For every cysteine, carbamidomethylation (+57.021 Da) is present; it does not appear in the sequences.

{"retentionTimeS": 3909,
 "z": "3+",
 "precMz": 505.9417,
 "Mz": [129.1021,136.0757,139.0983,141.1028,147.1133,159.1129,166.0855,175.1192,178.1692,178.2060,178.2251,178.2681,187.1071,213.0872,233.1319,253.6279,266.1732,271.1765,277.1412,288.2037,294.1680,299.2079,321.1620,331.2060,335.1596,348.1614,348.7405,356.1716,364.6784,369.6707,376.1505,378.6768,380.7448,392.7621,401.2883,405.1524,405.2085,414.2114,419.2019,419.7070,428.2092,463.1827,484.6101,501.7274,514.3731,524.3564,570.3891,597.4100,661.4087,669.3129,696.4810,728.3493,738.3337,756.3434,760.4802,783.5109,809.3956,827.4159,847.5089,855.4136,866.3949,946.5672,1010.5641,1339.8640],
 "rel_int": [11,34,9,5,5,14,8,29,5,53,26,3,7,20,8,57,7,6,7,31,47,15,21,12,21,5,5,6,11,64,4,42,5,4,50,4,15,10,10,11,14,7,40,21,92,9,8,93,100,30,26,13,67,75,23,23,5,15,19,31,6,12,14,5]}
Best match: RHPDYSVM[+15.9949]LLLR - 99%
Formula: C67H110N20O18S | Error: +0.3 ppm | Matched intensity: 81% | Bond coverage: 9 of 11 | Measured neutral mass: 1514.803 Da
Peak identities: 136.0757 is Imm-Y; 175.1192 is y1; 187.1071 is b3-H2O++; 213.0872 is internal PD; 253.6279 is b4++; 266.1732 is a2; 271.1765 is y2-NH3; 277.1412 is b2-NH3; 288.2037 is y2; 294.1680 is b2; 299.2079 is y5-CH4SO++; 331.2060 is y5++; 335.1596 is b5++; 348.7405 is y6-CH4SO++; 369.6707 is b6-H2O++; 376.1505 is internal PDY; 378.6768 is b6++; 380.7448 is y6++; 401.2883 is y3; 419.2019 is b7-H2O++; 428.2092 is b7++; 463.1827 is internal PDYS; 484.6101 is prec-CH4SO+++; 501.7274 is b8++; 514.3731 is y4; 597.4100 is y5-CH4SO; 661.4087 is y5; 669.3129 is b5; 696.4810 is y6-CH4SO; 728.3493 is a6; 738.3337 is b6-H2O; 756.3434 is b6; 760.4802 is y6; 783.5109 is y7-CH4SO; 827.4159 is a7; 847.5089 is y7; 855.4136 is b7; 1010.5641 is y8

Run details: The sample was prepared from Macaca mulatta. Experimental condition: material: depleted plasma; health: cortical injury of primary motor cortex; time: 14 days after injury (before second infusion). Peptides were generated by digestion with trypsin. The spectra come from Orbitrap Fusion Lumos, and fragmentation was by HCD.